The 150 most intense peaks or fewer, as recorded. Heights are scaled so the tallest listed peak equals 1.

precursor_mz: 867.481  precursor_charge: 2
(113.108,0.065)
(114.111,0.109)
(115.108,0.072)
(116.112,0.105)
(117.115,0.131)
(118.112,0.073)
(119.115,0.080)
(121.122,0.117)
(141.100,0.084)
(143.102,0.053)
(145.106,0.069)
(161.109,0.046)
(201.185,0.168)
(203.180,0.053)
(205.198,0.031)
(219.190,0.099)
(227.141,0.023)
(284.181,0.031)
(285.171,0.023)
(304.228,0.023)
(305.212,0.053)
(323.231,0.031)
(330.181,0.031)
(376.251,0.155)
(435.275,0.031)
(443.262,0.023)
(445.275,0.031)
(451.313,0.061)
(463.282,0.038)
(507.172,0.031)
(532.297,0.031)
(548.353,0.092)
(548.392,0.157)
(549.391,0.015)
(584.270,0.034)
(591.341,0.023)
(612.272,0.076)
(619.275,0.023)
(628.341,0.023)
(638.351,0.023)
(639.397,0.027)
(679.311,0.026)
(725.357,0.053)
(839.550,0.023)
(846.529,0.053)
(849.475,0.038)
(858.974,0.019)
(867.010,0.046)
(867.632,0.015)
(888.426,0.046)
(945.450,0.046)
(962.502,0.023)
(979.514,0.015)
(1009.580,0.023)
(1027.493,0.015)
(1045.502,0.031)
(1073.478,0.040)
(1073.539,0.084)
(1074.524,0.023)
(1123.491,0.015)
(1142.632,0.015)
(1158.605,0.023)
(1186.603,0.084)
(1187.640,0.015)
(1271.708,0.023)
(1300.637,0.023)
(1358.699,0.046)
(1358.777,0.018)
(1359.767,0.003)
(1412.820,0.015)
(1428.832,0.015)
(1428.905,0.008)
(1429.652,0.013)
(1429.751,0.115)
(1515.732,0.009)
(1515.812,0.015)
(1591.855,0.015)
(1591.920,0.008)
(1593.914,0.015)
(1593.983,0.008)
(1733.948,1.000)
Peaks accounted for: 1733.948 (prec); 376.251 (b1); 117.115 (reporter); 121.122 (reporter); 114.111 (reporter); 116.112 (reporter); 1186.603 (b8); 119.115 (reporter); 612.272 (b3); 118.112 (reporter); 115.108 (reporter); 113.108 (reporter); 451.313 (y1); 725.357 (b4); 305.212 (whole tag); 846.529 (y5); 1358.699 (y9); 888.426 (b5); 945.450 (b6); 1073.478 (b7); 463.282 (b2); 584.270 (a3); 435.275 (a2); 445.275 (b2-H2O); 1045.502 (a7); 1009.580 (y6); 858.974 (prec-NH3^2)
Best candidate: (+304.21)-ASC(+45.99)LYGQLPK(+304.21) (0.99)
Molecular formula: C63[13C]14H128N18[15N]2O20S2
Calculated monoisotopic mass: 1732.9466 Da
Backbone bonds with an ion: 9 of 9
Organism: Homo sapiens
Residues the ladder does not order: none

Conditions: Organism: Homo sapiens. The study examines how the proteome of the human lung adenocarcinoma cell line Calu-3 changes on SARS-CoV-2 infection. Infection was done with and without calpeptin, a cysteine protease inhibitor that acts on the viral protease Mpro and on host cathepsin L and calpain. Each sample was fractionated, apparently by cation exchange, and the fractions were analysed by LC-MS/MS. Sample conditions: strain: Calu-3; material: cells. The digestion used trypsin. Tandem mass spectra were obtained on TripleTOF 5600.